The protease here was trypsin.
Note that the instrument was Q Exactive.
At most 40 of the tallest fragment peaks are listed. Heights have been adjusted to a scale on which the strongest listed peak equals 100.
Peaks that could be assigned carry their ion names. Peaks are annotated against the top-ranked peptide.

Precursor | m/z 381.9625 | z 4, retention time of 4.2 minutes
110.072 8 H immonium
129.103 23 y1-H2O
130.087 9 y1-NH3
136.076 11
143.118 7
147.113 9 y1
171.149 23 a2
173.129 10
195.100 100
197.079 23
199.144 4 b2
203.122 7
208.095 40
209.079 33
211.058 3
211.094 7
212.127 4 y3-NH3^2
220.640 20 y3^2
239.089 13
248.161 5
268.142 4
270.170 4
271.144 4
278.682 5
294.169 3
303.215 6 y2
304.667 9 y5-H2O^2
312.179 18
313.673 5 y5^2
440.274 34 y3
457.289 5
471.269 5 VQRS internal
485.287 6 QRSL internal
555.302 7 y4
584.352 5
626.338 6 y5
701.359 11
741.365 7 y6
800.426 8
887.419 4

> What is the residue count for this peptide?
A total of 13 residues.

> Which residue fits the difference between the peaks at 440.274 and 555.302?
Between the peaks lies a gap of 115.028, matching aspartate (D), for which the residue mass is 115.027.

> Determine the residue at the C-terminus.
It is lysine (K).

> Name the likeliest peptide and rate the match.
- VVQRSLTDADHRK [0.99]

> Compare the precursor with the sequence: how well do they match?
Against the calculated m/z of 381.9615, the error is +2.7 ppm.